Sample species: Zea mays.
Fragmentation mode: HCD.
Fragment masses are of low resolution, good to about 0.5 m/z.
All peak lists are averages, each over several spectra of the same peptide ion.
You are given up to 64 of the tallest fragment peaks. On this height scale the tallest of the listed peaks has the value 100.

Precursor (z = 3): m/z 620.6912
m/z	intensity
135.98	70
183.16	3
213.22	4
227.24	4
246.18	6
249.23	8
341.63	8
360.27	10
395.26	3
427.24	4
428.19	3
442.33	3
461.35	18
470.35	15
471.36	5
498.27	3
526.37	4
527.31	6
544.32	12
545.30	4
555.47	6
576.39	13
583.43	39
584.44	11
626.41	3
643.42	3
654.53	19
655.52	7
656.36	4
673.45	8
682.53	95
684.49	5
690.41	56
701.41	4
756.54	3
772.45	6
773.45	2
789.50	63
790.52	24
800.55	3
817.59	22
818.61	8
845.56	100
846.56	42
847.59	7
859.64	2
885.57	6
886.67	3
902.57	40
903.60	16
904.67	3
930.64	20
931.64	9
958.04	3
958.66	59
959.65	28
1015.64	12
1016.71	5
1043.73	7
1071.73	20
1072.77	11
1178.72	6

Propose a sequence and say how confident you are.
RALELVYLLVNDTNVK 99%

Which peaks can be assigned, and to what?
m/z 246.18: y2+
m/z 360.27: y3+
m/z 461.35: y4+
m/z 576.39: y5+
m/z 690.41: y6+
m/z 789.50: y7+
m/z 395.26: y7++
m/z 902.57: y8+
m/z 1015.64: y9+
m/z 1178.72: y10+
m/z 470.35: b4+
m/z 583.43: b5+
m/z 682.53: b6+
m/z 845.56: b7+
m/z 958.66: b8+
m/z 1071.73: b9+
m/z 673.45: y6-NH3+
m/z 772.45: y7-NH3+
m/z 885.57: y8-NH3+
m/z 442.33: a4+
m/z 555.47: a5+
m/z 654.53: a6+
m/z 930.64: a8+
m/z 135.98: imm(Y)
m/z 471.36: b4+ isotope
m/z 584.44: b5+ isotope
m/z 773.45: y7-NH3+ isotope
m/z 790.52: y7+ isotope
m/z 846.56: b7+ isotope
m/z 886.67: y8-NH3+ isotope
m/z 903.60: y8+ isotope
m/z 959.65: b8+ isotope
m/z 1016.71: y9+ isotope
m/z 1072.77: b9+ isotope